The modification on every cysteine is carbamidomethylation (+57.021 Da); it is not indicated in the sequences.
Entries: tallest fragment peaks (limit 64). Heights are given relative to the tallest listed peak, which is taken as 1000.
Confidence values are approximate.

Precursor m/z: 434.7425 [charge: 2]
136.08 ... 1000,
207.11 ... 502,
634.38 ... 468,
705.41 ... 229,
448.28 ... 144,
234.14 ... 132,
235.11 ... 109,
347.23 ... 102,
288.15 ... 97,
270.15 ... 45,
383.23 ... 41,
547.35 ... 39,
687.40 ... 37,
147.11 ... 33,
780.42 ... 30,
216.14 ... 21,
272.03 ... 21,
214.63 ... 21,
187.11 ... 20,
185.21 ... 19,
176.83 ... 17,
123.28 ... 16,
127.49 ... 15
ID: YASVTLSK (very high)
Mods: none; Theoretical neutral mass: 867.4702 Da
Peak assignments: 147.11 [y1] | 234.14 [y2] | 347.23 [y3] | 448.28 [y4] | 547.35 [y5] | 634.38 [y6] | 705.41 [y7] | 235.11 [b2] | 216.14 [y2-H2O] | 687.40 [y7-H2O] | 207.11 [a2] | 187.11 [int SV] | 270.15 [int SVT-H2O] | 288.15 [int SVT] | 136.08 [imm Y]

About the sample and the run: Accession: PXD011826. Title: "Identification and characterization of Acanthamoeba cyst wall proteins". The biological material was derived from Acanthamoeba castellanii str. Neff. Cysts bead-beaten, cyst walls purified on Percoll gradient and membrane filtration, reduced, alkylated, trypsin or chymotrypsin digestion; C18 nanoUPLC, 2-40% ACN gradient 40 or 90 min, Q Exactive or Q Exactive HF, data-dependent. The sample: strain: Neff; material: purified mature cyst walls. Digestion protease: trypsin.